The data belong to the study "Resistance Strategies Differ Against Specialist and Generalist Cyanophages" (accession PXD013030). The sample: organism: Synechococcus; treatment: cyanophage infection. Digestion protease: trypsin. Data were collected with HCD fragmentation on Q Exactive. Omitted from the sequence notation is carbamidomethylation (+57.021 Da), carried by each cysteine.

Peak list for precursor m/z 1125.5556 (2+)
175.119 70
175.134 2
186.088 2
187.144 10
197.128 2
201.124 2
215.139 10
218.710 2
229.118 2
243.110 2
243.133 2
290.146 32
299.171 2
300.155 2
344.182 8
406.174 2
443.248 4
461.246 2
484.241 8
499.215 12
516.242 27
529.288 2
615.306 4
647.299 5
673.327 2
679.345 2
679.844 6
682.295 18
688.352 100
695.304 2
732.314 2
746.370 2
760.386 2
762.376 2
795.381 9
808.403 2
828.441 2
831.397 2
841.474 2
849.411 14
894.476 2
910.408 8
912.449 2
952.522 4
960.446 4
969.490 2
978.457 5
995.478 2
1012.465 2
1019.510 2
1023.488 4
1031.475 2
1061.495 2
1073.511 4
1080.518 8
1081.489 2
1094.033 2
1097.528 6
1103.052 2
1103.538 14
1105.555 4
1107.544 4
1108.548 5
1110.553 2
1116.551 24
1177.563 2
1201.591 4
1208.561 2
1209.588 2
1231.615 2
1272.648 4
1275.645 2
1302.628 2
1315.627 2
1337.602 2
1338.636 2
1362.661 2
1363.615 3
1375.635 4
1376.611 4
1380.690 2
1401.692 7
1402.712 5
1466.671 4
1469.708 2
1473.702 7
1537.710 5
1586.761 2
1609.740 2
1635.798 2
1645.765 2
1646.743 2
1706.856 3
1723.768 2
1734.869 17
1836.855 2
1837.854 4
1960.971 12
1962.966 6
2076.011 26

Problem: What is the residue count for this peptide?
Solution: A total of 19 residues.

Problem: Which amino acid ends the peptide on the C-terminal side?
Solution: R, arginine.

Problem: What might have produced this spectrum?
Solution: (-17.03)-QTTLGYIDQLRESFVPEDR
Confidence in the match: 99%

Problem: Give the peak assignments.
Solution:
  175.119 y(1)
  290.146 y(2)
  516.242 y(4)
  615.306 y(5)
  762.376 y(6)
  849.411 y(7)
  978.457 y(8)
  688.352 y(11)²⁺
  912.449 y(15)²⁺
  1019.510 y(17)²⁺
  484.241 b(5)
  647.299 b(6)
  760.386 b(7)
  1116.551 b(10)
  1272.648 b(11)
  1401.692 b(12)
  1635.798 b(14)
  1734.869 b(15)
  1960.971 b(17)
  2076.011 b(18)
  499.215 y(4)-NH3
  831.397 y(7)-H2O
  960.446 y(8)-H2O
  679.345 y(11)-H2O²⁺
  679.844 y(11)-NH3²⁺
  1473.702 y(12)-NH3
  1586.761 y(13)-NH3
  187.144 int(TL-CO)
  197.128 int(VP)
  201.124 int(ID-CO)
  215.139 int(TL)
  229.118 int(ID)

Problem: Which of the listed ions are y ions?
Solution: y1, y2, y4, y5, y6, y7, y8, y11, y15 and y17.

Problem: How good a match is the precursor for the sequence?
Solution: By calculation the m/z is 1125.5555, which means an error of +0.1 ppm.